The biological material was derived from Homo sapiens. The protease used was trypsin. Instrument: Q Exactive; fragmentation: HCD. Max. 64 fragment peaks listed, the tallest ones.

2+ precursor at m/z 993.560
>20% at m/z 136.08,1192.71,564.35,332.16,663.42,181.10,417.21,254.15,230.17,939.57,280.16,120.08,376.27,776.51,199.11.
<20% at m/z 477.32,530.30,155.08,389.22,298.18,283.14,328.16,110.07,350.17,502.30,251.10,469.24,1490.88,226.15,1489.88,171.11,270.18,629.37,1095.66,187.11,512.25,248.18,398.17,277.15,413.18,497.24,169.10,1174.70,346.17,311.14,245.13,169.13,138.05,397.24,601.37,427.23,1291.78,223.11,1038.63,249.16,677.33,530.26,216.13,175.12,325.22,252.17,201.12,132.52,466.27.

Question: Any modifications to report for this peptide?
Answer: Yes; a TMT 6/10/11-plex tag on K16.

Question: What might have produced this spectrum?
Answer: VSYFPTVPGVYIVSTK(tmt) (high)

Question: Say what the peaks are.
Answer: y1 (376.27), y2 (477.32), y3 (564.35), y4 (663.42), y5 (776.51), y6 (939.57), y7 (1038.63), y8 (1095.66), y9 (1192.71), y10 (1291.78), y12 (1489.88), b2 (187.11), b3 (350.17), b4 (497.24), y9-18 (1174.70), b2-18 (169.10), b3-18 (332.16), b6-18 (677.33), a4 (469.24), internal PG (155.08), internal PT-28 (171.11), internal PT-18 (181.10), internal PT (199.11), internal TV (201.12), internal SY-28 (223.11), internal FP (245.13), internal YI-28 (249.16), internal SY (251.10), internal VPG (254.15), internal YI (277.15), internal PTV-18 (280.16), internal YF-28 (283.14), internal PTV (298.18), internal YF (311.14), internal FPT-18 (328.16), internal FPT (346.17), internal SYF (398.17), internal PGVY (417.21), internal PGVYI (530.30), internal PGVYIV (629.37), imm(F) (120.08), imm(Y) (136.08), tag ion (230.17), y12 13C (1490.88)

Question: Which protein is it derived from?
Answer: Filamin-B (FLNB, O75369), residues 2059 to 2074.

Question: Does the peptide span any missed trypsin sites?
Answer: The peptide contains none.

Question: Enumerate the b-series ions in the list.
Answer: b2, b3 and b4.

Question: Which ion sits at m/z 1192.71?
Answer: The signal at m/z 1192.71 corresponds to y9, namely the last 9 residues (PGVYIVSTK), charge 1+.